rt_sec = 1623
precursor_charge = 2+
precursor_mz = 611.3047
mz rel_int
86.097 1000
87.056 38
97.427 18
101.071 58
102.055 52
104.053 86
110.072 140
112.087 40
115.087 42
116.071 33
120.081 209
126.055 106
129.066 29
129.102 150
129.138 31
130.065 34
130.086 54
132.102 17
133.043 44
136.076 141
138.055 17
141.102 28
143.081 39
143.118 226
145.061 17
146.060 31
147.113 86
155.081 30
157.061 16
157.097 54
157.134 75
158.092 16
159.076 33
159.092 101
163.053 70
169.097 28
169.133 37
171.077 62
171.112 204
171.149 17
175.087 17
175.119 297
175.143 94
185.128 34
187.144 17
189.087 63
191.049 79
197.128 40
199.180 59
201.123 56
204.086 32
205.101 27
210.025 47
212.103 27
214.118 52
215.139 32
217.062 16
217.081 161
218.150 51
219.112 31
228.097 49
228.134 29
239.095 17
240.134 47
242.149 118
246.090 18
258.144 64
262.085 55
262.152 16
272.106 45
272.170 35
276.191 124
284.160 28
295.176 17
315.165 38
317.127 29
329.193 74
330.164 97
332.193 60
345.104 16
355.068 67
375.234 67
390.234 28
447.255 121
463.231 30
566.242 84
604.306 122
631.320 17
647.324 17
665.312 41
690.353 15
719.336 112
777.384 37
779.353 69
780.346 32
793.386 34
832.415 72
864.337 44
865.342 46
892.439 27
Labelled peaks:
| m/z | ion |
|---|---|
| 147.11 | y1 |
| 218.15 | y2 |
| 332.19 | y3 |
| 463.23 | y4 |
| 566.24 | y5 |
| 665.31 | y6 |
| 779.35 | y7 |
| 892.44 | y8 |
| 217.08 | b2 |
| 330.16 | b3 |
| 129.10 | y1-H2O |
| 130.09 | y1-NH3 |
| 201.12 | y2-NH3 |
| 315.17 | y3-NH3 |
| 189.09 | a2 |
| 317.13 | NVC internal |
| 86.10 | imm L/I |
| 87.06 | imm N |
| 104.05 | imm M |
Peptide: TDLLNVCMNAK
Assignment confidence: very strong
PTMs: none; Calculated monoisotopic mass: 1220.5893 Da; Precursor mass error: +4.5 ppm; Share of listed intensity explained: 33%; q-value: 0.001; Neutral mass: 1220.595 Da; Stretches of unproven order: T1-D2

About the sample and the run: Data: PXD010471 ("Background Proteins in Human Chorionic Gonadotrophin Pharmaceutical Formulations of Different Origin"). The sample was taken from Homo sapiens. The digestion used trypsin. Fragmentation: HCD; instrument: Q Exactive.